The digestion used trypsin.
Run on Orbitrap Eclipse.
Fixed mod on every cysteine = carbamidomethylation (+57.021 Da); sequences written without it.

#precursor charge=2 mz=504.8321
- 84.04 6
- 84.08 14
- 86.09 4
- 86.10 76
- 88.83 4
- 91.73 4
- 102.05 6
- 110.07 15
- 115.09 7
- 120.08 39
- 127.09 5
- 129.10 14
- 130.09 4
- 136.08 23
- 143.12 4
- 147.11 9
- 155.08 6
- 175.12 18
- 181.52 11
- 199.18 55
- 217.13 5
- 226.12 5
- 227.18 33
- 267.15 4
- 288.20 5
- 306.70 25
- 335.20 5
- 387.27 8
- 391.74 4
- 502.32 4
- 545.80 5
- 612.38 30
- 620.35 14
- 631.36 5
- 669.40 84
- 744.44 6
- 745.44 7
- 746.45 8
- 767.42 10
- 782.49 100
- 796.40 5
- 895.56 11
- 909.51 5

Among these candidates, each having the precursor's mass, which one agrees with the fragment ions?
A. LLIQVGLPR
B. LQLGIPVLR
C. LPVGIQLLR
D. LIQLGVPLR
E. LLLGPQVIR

LLLGPQVIR, choice E. The b and y ions that match come to 7 for A, 4 for B, 3 for C, 6 for D and 11 for E.

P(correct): 0.99
Fragment matches: 84.04 is immonium Q-NH3, 86.10 is immonium L/I, 127.09 is internal GP-CO, 155.08 is internal GP, 175.12 is y1, 199.18 is a2, 226.12 is internal PQ, 227.18 is b2, 288.20 is y2, 306.70 is y5++, 335.20 is y6++, 387.27 is y3, 391.74 is y7++, 612.38 is y5, 669.40 is y6, 782.49 is y7, 895.56 is y8